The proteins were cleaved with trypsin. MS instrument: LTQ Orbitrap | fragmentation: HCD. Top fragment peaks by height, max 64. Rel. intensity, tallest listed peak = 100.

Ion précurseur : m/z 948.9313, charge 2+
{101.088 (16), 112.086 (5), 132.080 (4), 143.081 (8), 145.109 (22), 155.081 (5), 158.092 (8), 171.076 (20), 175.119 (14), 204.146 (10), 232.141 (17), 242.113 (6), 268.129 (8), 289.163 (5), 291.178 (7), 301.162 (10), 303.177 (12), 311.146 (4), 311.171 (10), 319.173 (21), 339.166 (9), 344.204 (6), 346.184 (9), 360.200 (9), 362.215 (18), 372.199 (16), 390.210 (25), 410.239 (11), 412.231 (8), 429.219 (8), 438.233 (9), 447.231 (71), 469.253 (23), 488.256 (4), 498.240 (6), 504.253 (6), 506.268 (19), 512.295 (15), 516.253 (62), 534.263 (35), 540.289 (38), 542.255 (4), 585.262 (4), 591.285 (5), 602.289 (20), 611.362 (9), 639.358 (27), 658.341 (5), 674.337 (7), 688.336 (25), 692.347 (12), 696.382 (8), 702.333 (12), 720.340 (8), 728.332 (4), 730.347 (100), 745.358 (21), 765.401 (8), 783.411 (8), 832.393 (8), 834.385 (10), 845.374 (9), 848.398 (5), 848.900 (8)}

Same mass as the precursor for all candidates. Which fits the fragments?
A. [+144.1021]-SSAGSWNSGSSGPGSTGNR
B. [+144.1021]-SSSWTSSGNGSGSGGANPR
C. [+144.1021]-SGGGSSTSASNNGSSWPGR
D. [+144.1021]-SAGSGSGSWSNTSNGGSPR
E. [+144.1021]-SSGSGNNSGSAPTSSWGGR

A fits best.

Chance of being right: 85%
Competing matches: [+144.1021]-SSAGSWNSGSSGPSGTGNR [10%]
Labelled peaks under the best match: 112.086 immonium R-NH3; 145.109 intact tag; 155.081 int. GP; 158.092 y1-NH3; 175.119 y1; 204.146 a1; 232.141 b1; 242.113 int. SGP; 289.163 y2; 291.178 a2; 301.162 b2-H2O; 319.173 b2; 346.184 y3; 362.215 a3; 372.199 b3-H2O; 390.210 b3; 429.219 b4-H2O; 447.231 b4; 506.268 a5; 516.253 b5-H2O; 534.263 b5; 591.285 y6; 688.336 y7; 692.347 a6; 702.333 b6-H2O; 720.340 b6; 728.332 y8-NH3; 745.358 y8; 832.393 y9; 834.385 b7